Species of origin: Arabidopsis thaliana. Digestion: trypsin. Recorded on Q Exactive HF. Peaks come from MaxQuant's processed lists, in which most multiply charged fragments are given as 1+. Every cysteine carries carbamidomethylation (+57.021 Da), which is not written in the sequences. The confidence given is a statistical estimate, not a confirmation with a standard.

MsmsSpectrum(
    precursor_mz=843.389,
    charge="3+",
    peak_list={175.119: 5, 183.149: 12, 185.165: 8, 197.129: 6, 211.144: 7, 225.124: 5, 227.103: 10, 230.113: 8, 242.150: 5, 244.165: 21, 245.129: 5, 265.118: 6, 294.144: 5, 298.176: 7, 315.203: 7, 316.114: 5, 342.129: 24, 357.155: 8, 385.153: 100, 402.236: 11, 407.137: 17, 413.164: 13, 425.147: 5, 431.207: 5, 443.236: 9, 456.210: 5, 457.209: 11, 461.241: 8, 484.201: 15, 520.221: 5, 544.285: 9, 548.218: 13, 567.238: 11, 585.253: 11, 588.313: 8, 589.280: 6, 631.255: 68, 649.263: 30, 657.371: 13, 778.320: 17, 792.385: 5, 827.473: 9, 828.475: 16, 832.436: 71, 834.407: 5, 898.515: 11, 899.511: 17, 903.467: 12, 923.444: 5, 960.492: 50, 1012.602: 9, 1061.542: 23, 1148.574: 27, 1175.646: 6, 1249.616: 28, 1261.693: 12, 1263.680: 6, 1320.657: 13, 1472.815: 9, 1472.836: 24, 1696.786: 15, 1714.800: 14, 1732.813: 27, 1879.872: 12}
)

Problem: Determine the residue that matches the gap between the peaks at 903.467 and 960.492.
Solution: gap=57.025; residue=glycine (G); residue mass=57.021

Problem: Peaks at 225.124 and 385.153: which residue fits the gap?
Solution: The separation is 160.029, consistent with cysteine (C) with carbamidomethylation at residue mass 160.031.

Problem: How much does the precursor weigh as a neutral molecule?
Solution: A neutral mass of 2527.145 Da follows from (m/z − 1.00728) × 3.

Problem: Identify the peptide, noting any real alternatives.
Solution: [Gln->pyro-Glu]-QLCYTFPEDAATSTGAPFWSAPK
P(correct): 0.99
Competing matches: -

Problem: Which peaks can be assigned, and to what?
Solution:
y2: 244.165
y3: 315.203
y4: 402.236
y5: 588.313
y7: 832.436
y8: 903.467
y9: 960.492
y10: 1061.542
y11: 1148.574
y12: 1249.616
y13: 1320.657
y17: 1732.813
y18: 1879.872
b2: 225.124
b3: 385.153
b4: 548.218
b5: 649.263
y3-NH3: 298.176
y8-H2O²⁺: 443.236
y17-H2O: 1714.800
b5-H2O: 631.255
b6-H2O: 778.320
a2: 197.129
a3: 357.155
a4: 520.221
PE internal: 227.103
TGA internal: 230.113
FP internal: 245.129
YT internal: 265.118
EDA internal: 316.114
PED internal: 342.129
CYT-H2O internal: 407.137
PEDA internal: 413.164
CYT internal: 425.147
PFW internal: 431.207
PEDAA internal: 484.201
PEDAAT internal: 585.253
PFWSA internal: 589.280

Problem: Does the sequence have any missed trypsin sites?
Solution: It has none.

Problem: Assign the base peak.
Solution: What appears at m/z 385.153 is b3, namely the first 3 residues (QLC), charge 1+.